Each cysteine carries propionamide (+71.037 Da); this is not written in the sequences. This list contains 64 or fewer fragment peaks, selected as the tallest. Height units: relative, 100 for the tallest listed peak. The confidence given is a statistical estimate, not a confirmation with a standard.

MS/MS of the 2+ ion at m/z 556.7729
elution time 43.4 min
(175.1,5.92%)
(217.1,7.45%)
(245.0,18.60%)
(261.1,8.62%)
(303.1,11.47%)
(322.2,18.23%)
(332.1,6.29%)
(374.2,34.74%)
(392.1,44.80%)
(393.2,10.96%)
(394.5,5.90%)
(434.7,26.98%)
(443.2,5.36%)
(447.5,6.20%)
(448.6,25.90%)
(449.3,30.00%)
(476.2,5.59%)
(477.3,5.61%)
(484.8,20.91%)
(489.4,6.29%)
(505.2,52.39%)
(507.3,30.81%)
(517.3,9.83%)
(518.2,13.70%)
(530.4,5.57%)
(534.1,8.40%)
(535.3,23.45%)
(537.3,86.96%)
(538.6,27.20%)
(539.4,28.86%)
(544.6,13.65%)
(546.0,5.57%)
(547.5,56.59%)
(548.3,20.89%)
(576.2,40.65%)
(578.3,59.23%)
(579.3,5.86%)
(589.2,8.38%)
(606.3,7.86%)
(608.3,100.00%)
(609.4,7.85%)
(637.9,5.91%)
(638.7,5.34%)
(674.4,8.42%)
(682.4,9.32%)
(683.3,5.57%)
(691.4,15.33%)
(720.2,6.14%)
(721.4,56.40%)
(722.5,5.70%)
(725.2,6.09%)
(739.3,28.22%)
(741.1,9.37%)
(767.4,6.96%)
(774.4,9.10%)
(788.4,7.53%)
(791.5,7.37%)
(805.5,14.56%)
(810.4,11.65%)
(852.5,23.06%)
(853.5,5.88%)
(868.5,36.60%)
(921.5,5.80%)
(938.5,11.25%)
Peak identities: 175.1: y1+ | 217.1: a2+ | 245.0: b2+ | 303.1: y2+ | 374.2: y3+ | 392.1: b3+ | 393.2: b3+ isotope | 434.7: y7++ | 477.3: a4+ | 505.2: b4+ | 537.3: y4+ | 547.5: parent-H2O++ | 576.2: b5+ | 608.3: y5+ | 609.4: y5+ isotope | 721.4: y6+ | 722.5: y6+ isotope | 739.3: b6+ | 810.4: b7+ | 868.5: y7+ | 921.5: b8-NH3+ | 938.5: b8+
ID: DEFLAYAQR
Assignment confidence: near certain, 99%
Modified residues: none; Calculated mass: 1111.5298 Da; Share of listed intensity explained: 55%; Observed mass: 1111.531 Da; Residues the ladder does not order: D1-E2

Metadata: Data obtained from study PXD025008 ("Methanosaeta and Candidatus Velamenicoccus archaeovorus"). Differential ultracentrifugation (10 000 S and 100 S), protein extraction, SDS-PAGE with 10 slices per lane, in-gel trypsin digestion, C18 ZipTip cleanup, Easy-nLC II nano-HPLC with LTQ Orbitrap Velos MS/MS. Sample conditions: run type: fraction series; organism: Methanosaeta and Candidatus Velamenicoccus archaeovorus (enrichment culture); material: cells; medium: methanogenic medium with limonene as carbon source; extract: 10 000 S pellet (10kS cells); fraction: gel slice 04. The enzyme used for digestion was trypsin. Fragment spectra were generated by CID and measured on LTQ Orbitrap Velos. Fragment tolerance: 0.5 m/z.